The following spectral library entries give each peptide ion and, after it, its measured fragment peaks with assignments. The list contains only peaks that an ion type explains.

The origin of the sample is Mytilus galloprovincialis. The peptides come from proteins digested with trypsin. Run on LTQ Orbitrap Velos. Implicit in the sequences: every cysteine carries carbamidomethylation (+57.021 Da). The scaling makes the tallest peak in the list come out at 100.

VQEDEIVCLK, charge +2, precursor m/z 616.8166
129.103	29	y1-H2O
147.113	25	y1
211.109	51	b2-NH3
228.135	69	b2
260.198	42	y2
356.109	53	internal EDE-H2O
358.162	23	internal DEI
374.121	57	internal EDE
420.229	100	y3
487.206	16	internal EDEI
519.298	50	y4
558.274	25	y9-H2O^2
632.383	20	y5
876.451	22	y7
1005.492	41	y8
1068.503	20	b9-H2O
Certainty: very high, 99%

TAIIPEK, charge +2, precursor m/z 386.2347
129.102	11	y1-H2O
130.086	8	y1-NH3
145.097	63	a2
147.113	15	y1
155.082	1	b2-H2O
157.134	12	internal AI-CO
173.092	40	b2
183.149	2	internal IP-CO
185.128	5	internal AI
199.108	33	internal PE-CO
199.181	9	internal II-CO
211.144	2	internal IP
227.103	22	internal PE
227.175	4	internal II
258.145	25	y2-H2O
268.166	2	b3-H2O
276.155	14	y2
286.176	9	b3
340.185	1	internal IPE
355.198	4	y3-H2O
373.208	100	y3
377.229	2	p-H2O^2
468.282	1	y4-H2O
486.292	26	y4
599.376	39	y5
670.413	13	y6
Certainty: very high, 99%

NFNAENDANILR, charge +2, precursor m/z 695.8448
120.081	53	imm(F)
158.093	36	y1-NH3
159.077	14	internal DA-CO
173.092	10	internal AE-CO
175.120	81	y1
186.088	44	internal NA
187.072	11	internal DA
201.088	9	internal AE
202.084	10	internal ND-CO
230.078	29	internal ND
234.124	100	a2
244.109	17	b2-H2O
245.093	57	b2-NH3
262.119	43	b2
271.177	14	y2-NH3
288.204	20	y2
299.172	7	internal ANI
301.116	19	internal NDA
359.139	8	b3-NH3
376.163	14	b3
401.290	9	y3
515.330	8	y4
586.369	57	y5
701.397	15	y6
815.440	35	y7
926.476	8	y8-H2O
944.482	35	y8
1015.517	33	y9
1112.537	13	y10-NH3
1129.563	42	y10
Certainty: very high, 99%